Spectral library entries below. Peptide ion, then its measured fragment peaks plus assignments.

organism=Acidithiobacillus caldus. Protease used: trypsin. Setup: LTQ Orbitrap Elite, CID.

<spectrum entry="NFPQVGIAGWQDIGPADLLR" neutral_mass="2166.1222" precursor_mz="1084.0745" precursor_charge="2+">
<MZ>953.82 741.44 1411.75 1340.72 1055.69 1581.84 1582.87 1341.70 854.51 1426.68 742.47 684.39 969.54 945.12 1427.71 954.84 1027.54 1097.57 1283.71 827.45 1070.54 756.41 1053.56 1409.73 810.44 1052.56 1066.73 1165.61 739.45 841.33 401.29 1680.85 1681.94 1098.60 855.50 586.29 1034.08 1313.62 1524.78 1013.15 1067.55 1583.85 1063.26 828.41 1410.77 569.32 516.40 1198.74 495.24 1483.75 643.34 1525.82 1071.50 1994.04 1907.13 884.52 809.44 566.40 867.39 470.18 1992.98 743.38 1065.68 1026.85</MZ>
<RelativeIntensity>100 24 18 14 13 12 8 8 8 8 7 7 6 6 5 5 4 4 4 4 3 3 3 3 3 3 3 3 3 2 2 2 2 2 2 2 2 2 2 2 2 2 2 2 2 2 1 1 1 1 1 1 1 1 1 1 1 1 1 1 1 1 1 1</RelativeIntensity>
<assignment>"" "y7" "y13" "y12" "" "y15" "" "y12 13C" "y8" "b13" "" "y6" "y9" "" "" "" "" "y10" "y11" "b8" "b10" "b7" "b10-H2O 13C" "b13-NH3" "b8-NH3" "b10-H2O" "" "" "" "" "y3" "y16" "" "" "y8 13C" "b5" "" "b12" "y14" "" "" "" "" "" "" "y5-H2O" "" "" "" "b14" "b6" "" "" "" "" "" "b8-H2O" "" "" "" "b19" "" "" ""</assignment>
</spectrum>
Assignment confidence: high